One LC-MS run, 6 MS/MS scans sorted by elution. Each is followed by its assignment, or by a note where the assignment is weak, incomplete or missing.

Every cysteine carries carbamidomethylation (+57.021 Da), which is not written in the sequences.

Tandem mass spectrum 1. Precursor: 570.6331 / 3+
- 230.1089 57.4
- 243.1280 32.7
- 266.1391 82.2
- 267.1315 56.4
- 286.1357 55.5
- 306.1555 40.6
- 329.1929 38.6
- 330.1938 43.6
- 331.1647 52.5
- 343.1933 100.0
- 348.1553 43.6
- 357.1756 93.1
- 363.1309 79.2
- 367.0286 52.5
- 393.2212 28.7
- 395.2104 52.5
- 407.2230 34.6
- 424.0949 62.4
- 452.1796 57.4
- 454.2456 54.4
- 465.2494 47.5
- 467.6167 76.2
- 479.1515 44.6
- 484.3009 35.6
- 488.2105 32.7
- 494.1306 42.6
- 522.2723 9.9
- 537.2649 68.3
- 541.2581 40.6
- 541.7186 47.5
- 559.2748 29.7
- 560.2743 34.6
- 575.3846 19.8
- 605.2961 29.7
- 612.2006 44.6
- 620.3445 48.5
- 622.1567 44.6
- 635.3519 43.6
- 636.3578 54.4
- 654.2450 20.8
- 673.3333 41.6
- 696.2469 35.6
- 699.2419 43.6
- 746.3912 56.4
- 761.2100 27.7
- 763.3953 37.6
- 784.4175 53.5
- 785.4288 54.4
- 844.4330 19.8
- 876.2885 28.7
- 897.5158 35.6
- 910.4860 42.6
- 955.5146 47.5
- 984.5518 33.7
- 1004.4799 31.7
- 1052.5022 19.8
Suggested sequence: TQIDTLQFQLEAFR (confidence 99%)
Matched peaks:
- 230.1089 57.4 ?
- 243.1280 32.7 ?
- 266.1391 82.2 ?
- 267.1315 56.4 ?
- 286.1357 55.5 ?
- 306.1555 40.6 ?
- 329.1929 38.6 ?
- 330.1938 43.6 ?
- 331.1647 52.5 ?
- 343.1933 100.0 b3
- 348.1553 43.6 ?
- 357.1756 93.1 ?
- 363.1309 79.2 ?
- 367.0286 52.5 ?
- 393.2212 28.7 y3
- 395.2104 52.5 ?
- 407.2230 34.6 ?
- 424.0949 62.4 ?
- 452.1796 57.4 ?
- 454.2456 54.4 ?
- 465.2494 47.5 ?
- 467.6167 76.2 ?
- 479.1515 44.6 ?
- 484.3009 35.6 ?
- 488.2105 32.7 ?
- 494.1306 42.6 ?
- 522.2723 9.9 y4
- 537.2649 68.3 ?
- 541.2581 40.6 b5-H2O
- 541.7186 47.5 ?
- 559.2748 29.7 b5
- 560.2743 34.6 ?
- 575.3846 19.8 ?
- 605.2961 29.7 ?
- 612.2006 44.6 ?
- 620.3445 48.5 ?
- 622.1567 44.6 ?
- 635.3519 43.6 y5
- 636.3578 54.4 ?
- 654.2450 20.8 ?
- 673.3333 41.6 ?
- 696.2469 35.6 ?
- 699.2419 43.6 ?
- 746.3912 56.4 y6-NH3
- 761.2100 27.7 ?
- 763.3953 37.6 y6
- 784.4175 53.5 ?
- 785.4288 54.4 ?
- 844.4330 19.8 ?
- 876.2885 28.7 ?
- 897.5158 35.6 ?
- 910.4860 42.6 y7
- 955.5146 47.5 ?
- 984.5518 33.7 ?
- 1004.4799 31.7 ?
- 1052.5022 19.8 ?

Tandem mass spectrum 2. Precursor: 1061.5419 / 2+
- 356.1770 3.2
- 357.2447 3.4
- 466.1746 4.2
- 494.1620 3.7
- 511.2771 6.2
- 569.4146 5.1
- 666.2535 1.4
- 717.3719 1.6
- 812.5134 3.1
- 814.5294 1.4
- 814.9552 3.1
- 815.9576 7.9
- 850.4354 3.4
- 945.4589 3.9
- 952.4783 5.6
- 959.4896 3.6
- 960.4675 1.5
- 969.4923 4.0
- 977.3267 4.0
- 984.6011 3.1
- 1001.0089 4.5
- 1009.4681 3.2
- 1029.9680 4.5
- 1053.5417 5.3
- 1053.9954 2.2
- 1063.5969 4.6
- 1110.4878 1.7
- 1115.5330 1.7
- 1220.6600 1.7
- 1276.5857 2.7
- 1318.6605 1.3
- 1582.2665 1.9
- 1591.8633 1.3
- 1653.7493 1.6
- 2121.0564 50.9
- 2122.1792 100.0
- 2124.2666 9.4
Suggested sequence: FCDAPGMIM(ox)VTAGSVVLPLK (confidence 40%); else FCDAPGM(ox)IMVTAGSVVLPLK (confidence 15%)
Matched peaks (first sequence):
- 356.1770 3.2 ?
- 357.2447 3.4 y3
- 466.1746 4.2 ?
- 494.1620 3.7 b4
- 511.2771 6.2 ?
- 569.4146 5.1 ?
- 666.2535 1.4 ?
- 717.3719 1.6 ?
- 812.5134 3.1 y8
- 814.5294 1.4 ?
- 814.9552 3.1 y16^2
- 815.9576 7.9 ?
- 850.4354 3.4 ?
- 945.4589 3.9 ?
- 952.4783 5.6 ?
- 959.4896 3.6 ?
- 960.4675 1.5 ?
- 969.4923 4.0 ?
- 977.3267 4.0 ?
- 984.6011 3.1 y10
- 1001.0089 4.5 ?
- 1009.4681 3.2 ?
- 1029.9680 4.5 ?
- 1053.5417 5.3 ?
- 1053.9954 2.2 ?
- 1063.5969 4.6 ?
- 1110.4878 1.7 ?
- 1115.5330 1.7 ?
- 1220.6600 1.7 ?
- 1276.5857 2.7 ?
- 1318.6605 1.3 ?
- 1582.2665 1.9 ?
- 1591.8633 1.3 ?
- 1653.7493 1.6 ?
- 2121.0564 50.9 ?
- 2122.1792 100.0 ?
- 2124.2666 9.4 ?

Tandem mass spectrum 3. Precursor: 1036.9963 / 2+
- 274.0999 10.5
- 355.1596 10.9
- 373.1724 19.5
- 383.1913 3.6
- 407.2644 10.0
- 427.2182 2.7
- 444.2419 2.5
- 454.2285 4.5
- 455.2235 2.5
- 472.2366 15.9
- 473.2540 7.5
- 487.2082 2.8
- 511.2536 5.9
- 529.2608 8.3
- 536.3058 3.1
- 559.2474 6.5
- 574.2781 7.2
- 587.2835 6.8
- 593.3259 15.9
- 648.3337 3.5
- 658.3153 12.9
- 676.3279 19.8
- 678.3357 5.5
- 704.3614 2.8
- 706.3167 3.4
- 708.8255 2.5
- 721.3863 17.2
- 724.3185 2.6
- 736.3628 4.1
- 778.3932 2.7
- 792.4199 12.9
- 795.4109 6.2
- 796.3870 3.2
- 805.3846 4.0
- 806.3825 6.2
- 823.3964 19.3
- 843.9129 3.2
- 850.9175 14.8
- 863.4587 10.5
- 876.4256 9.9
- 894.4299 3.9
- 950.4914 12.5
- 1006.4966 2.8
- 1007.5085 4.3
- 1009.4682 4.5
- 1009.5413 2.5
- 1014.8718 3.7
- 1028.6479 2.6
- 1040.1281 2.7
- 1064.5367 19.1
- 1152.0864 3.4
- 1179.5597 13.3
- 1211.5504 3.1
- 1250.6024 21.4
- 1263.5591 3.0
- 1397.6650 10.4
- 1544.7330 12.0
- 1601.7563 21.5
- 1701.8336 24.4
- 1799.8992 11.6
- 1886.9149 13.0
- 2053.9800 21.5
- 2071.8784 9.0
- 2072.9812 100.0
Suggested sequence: DASVVGFFADGGSAAQGEFLK (confidence 99%)
Matched peaks:
- 274.0999 10.5 b3
- 355.1596 10.9 b4-H2O
- 373.1724 19.5 b4
- 383.1913 3.6 ?
- 407.2644 10.0 y3
- 427.2182 2.7 ?
- 444.2419 2.5 a5
- 454.2285 4.5 b5-H2O
- 455.2235 2.5 ?
- 472.2366 15.9 b5
- 473.2540 7.5 ?
- 487.2082 2.8 ?
- 511.2536 5.9 b6-H2O
- 529.2608 8.3 b6
- 536.3058 3.1 y4
- 559.2474 6.5 ?
- 574.2781 7.2 ?
- 587.2835 6.8 ?
- 593.3259 15.9 y5
- 648.3337 3.5 a7
- 658.3153 12.9 b7-H2O
- 676.3279 19.8 b7
- 678.3357 5.5 ?
- 704.3614 2.8 y6-NH3
- 706.3167 3.4 ?
- 708.8255 2.5 ?
- 721.3863 17.2 y6
- 724.3185 2.6 ?
- 736.3628 4.1 ?
- 778.3932 2.7 ?
- 792.4199 12.9 y7
- 795.4109 6.2 ?
- 796.3870 3.2 ?
- 805.3846 4.0 b8-H2O
- 806.3825 6.2 ?
- 823.3964 19.3 b8
- 843.9129 3.2 ?
- 850.9175 14.8 y17^2
- 863.4587 10.5 y8
- 876.4256 9.9 b9-H2O
- 894.4299 3.9 b9
- 950.4914 12.5 y9
- 1006.4966 2.8 ?
- 1007.5085 4.3 y10
- 1009.4682 4.5 b10
- 1009.5413 2.5 ?
- 1014.8718 3.7 ?
- 1028.6479 2.6 ?
- 1040.1281 2.7 ?
- 1064.5367 19.1 y11
- 1152.0864 3.4 ?
- 1179.5597 13.3 y12
- 1211.5504 3.1 ?
- 1250.6024 21.4 y13
- 1263.5591 3.0 b14-H2O
- 1397.6650 10.4 y14
- 1544.7330 12.0 y15
- 1601.7563 21.5 y16
- 1701.8336 24.4 ?
- 1799.8992 11.6 y18
- 1886.9149 13.0 y19
- 2053.9800 21.5 ?
- 2071.8784 9.0 ?
- 2072.9812 100.0 precursor

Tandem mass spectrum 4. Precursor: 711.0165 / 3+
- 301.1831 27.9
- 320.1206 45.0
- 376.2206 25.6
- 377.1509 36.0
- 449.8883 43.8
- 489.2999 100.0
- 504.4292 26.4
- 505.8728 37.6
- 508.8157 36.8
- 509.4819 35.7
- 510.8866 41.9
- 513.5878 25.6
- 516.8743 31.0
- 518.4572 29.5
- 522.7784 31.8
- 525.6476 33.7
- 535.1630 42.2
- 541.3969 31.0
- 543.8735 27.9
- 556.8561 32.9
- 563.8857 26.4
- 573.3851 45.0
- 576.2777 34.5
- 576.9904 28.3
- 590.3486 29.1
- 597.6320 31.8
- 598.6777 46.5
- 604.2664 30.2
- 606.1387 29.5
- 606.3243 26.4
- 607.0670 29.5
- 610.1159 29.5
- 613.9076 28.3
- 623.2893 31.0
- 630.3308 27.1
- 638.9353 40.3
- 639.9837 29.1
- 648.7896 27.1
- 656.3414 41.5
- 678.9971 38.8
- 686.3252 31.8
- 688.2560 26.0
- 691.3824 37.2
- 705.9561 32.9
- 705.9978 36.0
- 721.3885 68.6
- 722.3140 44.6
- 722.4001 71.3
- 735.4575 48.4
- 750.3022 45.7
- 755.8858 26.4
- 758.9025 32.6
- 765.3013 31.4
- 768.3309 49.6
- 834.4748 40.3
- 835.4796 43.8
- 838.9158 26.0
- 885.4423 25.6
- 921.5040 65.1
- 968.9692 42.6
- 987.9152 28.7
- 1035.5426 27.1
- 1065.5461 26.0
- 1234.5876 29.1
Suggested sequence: NDFGLGYITDNSLMTIGATK (confidence 90%)
Matched peaks:
- 301.1831 27.9 y3-H2O
- 320.1206 45.0 int(DFG)
- 376.2206 25.6 y4
- 377.1509 36.0 b3
- 449.8883 43.8 ?
- 489.2999 100.0 y5
- 504.4292 26.4 ?
- 505.8728 37.6 ?
- 508.8157 36.8 ?
- 509.4819 35.7 ?
- 510.8866 41.9 ?
- 513.5878 25.6 ?
- 516.8743 31.0 ?
- 518.4572 29.5 ?
- 522.7784 31.8 ?
- 525.6476 33.7 ?
- 535.1630 42.2 ?
- 541.3969 31.0 ?
- 543.8735 27.9 ?
- 556.8561 32.9 ?
- 563.8857 26.4 ?
- 573.3851 45.0 ?
- 576.2777 34.5 a6
- 576.9904 28.3 ?
- 590.3486 29.1 y6
- 597.6320 31.8 ?
- 598.6777 46.5 ?
- 604.2664 30.2 b6
- 606.1387 29.5 ?
- 606.3243 26.4 ?
- 607.0670 29.5 ?
- 610.1159 29.5 ?
- 613.9076 28.3 ?
- 623.2893 31.0 ?
- 630.3308 27.1 ?
- 638.9353 40.3 ?
- 639.9837 29.1 ?
- 648.7896 27.1 ?
- 656.3414 41.5 ?
- 678.9971 38.8 ?
- 686.3252 31.8 ?
- 688.2560 26.0 ?
- 691.3824 37.2 ?
- 705.9561 32.9 ?
- 705.9978 36.0 ?
- 721.3885 68.6 y7
- 722.3140 44.6 ?
- 722.4001 71.3 ?
- 735.4575 48.4 ?
- 750.3022 45.7 b7-NH3
- 755.8858 26.4 y14-NH3^2
- 758.9025 32.6 ?
- 765.3013 31.4 ?
- 768.3309 49.6 ?
- 834.4748 40.3 y8
- 835.4796 43.8 ?
- 838.9158 26.0 ?
- 885.4423 25.6 ?
- 921.5040 65.1 y9
- 968.9692 42.6 ?
- 987.9152 28.7 ?
- 1035.5426 27.1 y10
- 1065.5461 26.0 ?
- 1234.5876 29.1 y12-NH3

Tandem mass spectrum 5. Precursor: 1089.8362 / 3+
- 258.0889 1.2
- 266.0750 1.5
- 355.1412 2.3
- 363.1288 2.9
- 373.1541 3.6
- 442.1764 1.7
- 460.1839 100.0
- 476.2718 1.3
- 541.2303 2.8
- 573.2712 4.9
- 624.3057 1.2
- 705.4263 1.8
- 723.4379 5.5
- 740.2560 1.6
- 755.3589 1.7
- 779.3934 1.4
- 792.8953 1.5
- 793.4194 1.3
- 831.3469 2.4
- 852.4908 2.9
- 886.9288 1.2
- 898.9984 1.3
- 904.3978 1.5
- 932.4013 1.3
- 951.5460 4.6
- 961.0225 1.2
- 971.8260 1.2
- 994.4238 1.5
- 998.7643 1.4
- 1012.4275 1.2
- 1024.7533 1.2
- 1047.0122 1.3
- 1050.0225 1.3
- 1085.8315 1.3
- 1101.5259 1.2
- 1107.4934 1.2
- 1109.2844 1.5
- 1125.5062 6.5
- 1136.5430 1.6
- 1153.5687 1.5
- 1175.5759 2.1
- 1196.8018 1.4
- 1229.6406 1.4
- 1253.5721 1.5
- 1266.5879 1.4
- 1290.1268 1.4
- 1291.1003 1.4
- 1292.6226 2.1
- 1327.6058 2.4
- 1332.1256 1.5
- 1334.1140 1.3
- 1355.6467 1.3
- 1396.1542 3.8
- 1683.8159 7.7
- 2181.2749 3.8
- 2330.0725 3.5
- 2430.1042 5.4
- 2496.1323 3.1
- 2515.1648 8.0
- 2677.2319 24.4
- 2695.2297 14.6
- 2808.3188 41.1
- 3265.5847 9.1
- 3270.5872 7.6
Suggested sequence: DLKPAVVEVYDYYQPSDAFETTYIPPCS (confidence 90%)
Matched peaks:
- 258.0889 1.2 int(PC)
- 266.0750 1.5 ?
- 355.1412 2.3 int(PPC)
- 363.1288 2.9 y3
- 373.1541 3.6 ?
- 442.1764 1.7 y4-H2O
- 460.1839 100.0 y4
- 476.2718 1.3 b9^2
- 541.2303 2.8 int(VYDY)
- 573.2712 4.9 y5
- 624.3057 1.2 ?
- 705.4263 1.8 b7-H2O
- 723.4379 5.5 b7
- 740.2560 1.6 ?
- 755.3589 1.7 ?
- 779.3934 1.4 ?
- 792.8953 1.5 ?
- 793.4194 1.3 ?
- 831.3469 2.4 ?
- 852.4908 2.9 ?
- 886.9288 1.2 ?
- 898.9984 1.3 ?
- 904.3978 1.5 ?
- 932.4013 1.3 ?
- 951.5460 4.6 b9
- 961.0225 1.2 ?
- 971.8260 1.2 ?
- 994.4238 1.5 ?
- 998.7643 1.4 ?
- 1012.4275 1.2 ?
- 1024.7533 1.2 ?
- 1047.0122 1.3 ?
- 1050.0225 1.3 ?
- 1085.8315 1.3 ?
- 1101.5259 1.2 ?
- 1107.4934 1.2 ?
- 1109.2844 1.5 ?
- 1125.5062 6.5 ?
- 1136.5430 1.6 ?
- 1153.5687 1.5 ?
- 1175.5759 2.1 ?
- 1196.8018 1.4 ?
- 1229.6406 1.4 b11
- 1253.5721 1.5 ?
- 1266.5879 1.4 b22^2
- 1290.1268 1.4 ?
- 1291.1003 1.4 ?
- 1292.6226 2.1 ?
- 1327.6058 2.4 ?
- 1332.1256 1.5 ?
- 1334.1140 1.3 ?
- 1355.6467 1.3 ?
- 1396.1542 3.8 b24-NH3^2
- 1683.8159 7.7 b14
- 2181.2749 3.8 ?
- 2330.0725 3.5 b20
- 2430.1042 5.4 ?
- 2496.1323 3.1 ?
- 2515.1648 8.0 b22-NH3
- 2677.2319 24.4 b23-H2O
- 2695.2297 14.6 b23
- 2808.3188 41.1 b24
- 3265.5847 9.1 ?
- 3270.5872 7.6 ?

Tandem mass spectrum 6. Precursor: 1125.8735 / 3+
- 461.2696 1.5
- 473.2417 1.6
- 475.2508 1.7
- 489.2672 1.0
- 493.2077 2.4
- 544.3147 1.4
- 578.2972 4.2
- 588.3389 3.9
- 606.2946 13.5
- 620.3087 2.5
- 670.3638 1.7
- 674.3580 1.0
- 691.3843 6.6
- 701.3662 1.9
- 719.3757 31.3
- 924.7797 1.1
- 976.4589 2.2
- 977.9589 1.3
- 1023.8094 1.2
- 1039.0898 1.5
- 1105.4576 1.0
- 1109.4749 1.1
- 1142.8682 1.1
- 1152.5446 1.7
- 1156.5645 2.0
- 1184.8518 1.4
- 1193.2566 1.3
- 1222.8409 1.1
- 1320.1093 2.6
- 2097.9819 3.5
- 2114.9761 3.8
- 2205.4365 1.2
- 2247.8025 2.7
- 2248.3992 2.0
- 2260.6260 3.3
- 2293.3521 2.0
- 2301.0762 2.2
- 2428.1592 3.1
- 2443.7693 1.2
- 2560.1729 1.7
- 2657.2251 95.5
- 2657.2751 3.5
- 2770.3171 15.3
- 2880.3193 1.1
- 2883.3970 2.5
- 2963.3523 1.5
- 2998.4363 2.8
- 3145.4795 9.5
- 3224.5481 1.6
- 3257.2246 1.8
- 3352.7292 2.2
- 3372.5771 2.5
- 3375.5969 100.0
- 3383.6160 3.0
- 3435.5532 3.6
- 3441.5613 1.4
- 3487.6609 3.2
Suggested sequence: MVFDLLPMQSVYPYSVEDKPECISFQPR (confidence 90%)
Matched peaks:
- 461.2696 1.5 ?
- 473.2417 1.6 ?
- 475.2508 1.7 int(VFDL)
- 489.2672 1.0 int(FDLL)
- 493.2077 2.4 b4
- 544.3147 1.4 ?
- 578.2972 4.2 a5
- 588.3389 3.9 ?
- 606.2946 13.5 b5
- 620.3087 2.5 ?
- 670.3638 1.7 ?
- 674.3580 1.0 ?
- 691.3843 6.6 a6
- 701.3662 1.9 b6-H2O
- 719.3757 31.3 b6
- 924.7797 1.1 ?
- 976.4589 2.2 y16^2
- 977.9589 1.3 ?
- 1023.8094 1.2 ?
- 1039.0898 1.5 ?
- 1105.4576 1.0 ?
- 1109.4749 1.1 ?
- 1142.8682 1.1 ?
- 1152.5446 1.7 ?
- 1156.5645 2.0 ?
- 1184.8518 1.4 ?
- 1193.2566 1.3 ?
- 1222.8409 1.1 ?
- 1320.1093 2.6 y22-H2O^2
- 2097.9819 3.5 ?
- 2114.9761 3.8 b18
- 2205.4365 1.2 ?
- 2247.8025 2.7 ?
- 2248.3992 2.0 ?
- 2260.6260 3.3 ?
- 2293.3521 2.0 ?
- 2301.0762 2.2 y19
- 2428.1592 3.1 ?
- 2443.7693 1.2 ?
- 2560.1729 1.7 y21
- 2657.2251 95.5 y22
- 2657.2751 3.5 ?
- 2770.3171 15.3 y23
- 2880.3193 1.1 ?
- 2883.3970 2.5 y24
- 2963.3523 1.5 ?
- 2998.4363 2.8 y25
- 3145.4795 9.5 y26
- 3224.5481 1.6 ?
- 3257.2246 1.8 ?
- 3352.7292 2.2 ?
- 3372.5771 2.5 ?
- 3375.5969 100.0 precursor
- 3383.6160 3.0 ?
- 3435.5532 3.6 ?
- 3441.5613 1.4 ?
- 3487.6609 3.2 ?

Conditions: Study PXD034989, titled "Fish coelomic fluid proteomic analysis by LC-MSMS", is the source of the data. Enzymatic digestion was performed using trypsin. Acquisition instrument: timsTOF Pro.